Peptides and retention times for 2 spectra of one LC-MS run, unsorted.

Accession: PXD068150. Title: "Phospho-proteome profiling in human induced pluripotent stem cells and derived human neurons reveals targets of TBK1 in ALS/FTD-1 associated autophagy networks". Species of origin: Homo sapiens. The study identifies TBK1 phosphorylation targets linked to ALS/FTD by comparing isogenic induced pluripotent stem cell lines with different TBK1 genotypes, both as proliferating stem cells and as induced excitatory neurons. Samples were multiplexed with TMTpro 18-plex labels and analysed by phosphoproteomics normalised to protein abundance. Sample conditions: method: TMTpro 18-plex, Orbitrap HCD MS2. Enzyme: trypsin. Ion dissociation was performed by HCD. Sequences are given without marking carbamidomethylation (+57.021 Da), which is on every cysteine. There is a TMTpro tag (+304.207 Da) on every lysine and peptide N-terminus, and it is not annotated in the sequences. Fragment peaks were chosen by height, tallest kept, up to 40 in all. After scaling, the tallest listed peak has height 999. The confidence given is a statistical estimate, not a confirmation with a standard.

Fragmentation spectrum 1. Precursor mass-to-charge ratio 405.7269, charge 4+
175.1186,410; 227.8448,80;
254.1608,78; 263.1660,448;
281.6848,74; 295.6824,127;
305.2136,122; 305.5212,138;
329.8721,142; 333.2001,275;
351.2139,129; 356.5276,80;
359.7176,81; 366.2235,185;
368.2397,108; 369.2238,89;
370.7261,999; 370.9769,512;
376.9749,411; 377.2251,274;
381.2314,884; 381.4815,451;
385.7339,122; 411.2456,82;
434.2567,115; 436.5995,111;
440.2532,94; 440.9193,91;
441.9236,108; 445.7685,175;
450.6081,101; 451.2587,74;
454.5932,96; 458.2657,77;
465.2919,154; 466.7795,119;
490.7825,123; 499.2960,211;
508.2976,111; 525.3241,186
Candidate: ERPART(+79.97)PPRR
How sure: probable
Peak assignments: 175.1186 y1+, 254.1608 int(RP), 263.1660 y4++, 295.6824 b2++, 305.2136 tag ion, 305.5212 b5+++, 351.2139 int(PPR), 370.7261 b4-H2O++, 381.2314 parent-H3PO4++++, 381.4815 parent-H3PO4++++ iso1, 411.2456 y3-NH3+, 434.2567 b1+, 466.7795 y8-H3PO4++, 499.2960 b6-H3PO4++, 508.2976 y4-NH3+, 525.3241 y4+
Elution time: 55.4 minutes

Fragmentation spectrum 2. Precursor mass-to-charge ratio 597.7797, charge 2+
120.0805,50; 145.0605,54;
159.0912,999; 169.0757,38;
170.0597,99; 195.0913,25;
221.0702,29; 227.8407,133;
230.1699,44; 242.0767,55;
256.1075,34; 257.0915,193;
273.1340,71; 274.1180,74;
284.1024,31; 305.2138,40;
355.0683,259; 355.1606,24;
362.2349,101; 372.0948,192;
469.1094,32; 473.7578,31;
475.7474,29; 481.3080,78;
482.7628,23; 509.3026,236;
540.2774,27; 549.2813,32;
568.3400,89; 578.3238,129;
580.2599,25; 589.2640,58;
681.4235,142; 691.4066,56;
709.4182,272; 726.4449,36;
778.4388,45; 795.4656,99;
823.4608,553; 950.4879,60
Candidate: GFSLNWS(+79.97)
How sure: confident
Peak assignments: 120.0805 Imm-F, 159.0912 Imm-W, 274.1180 y2-H3PO4+, 305.2138 tag ion, 362.2349 b1+, 372.0948 y2+, 469.1094 y3-NH3+, 481.3080 a2+, 509.3026 b2+, 568.3400 a3+, 578.3238 b3-H2O+, 589.2640 parent-NH3++, 681.4235 a4+, 691.4066 b4-H2O+, 709.4182 b4+, 795.4656 a5+, 823.4608 b5+
Elution time: 219.5 minutes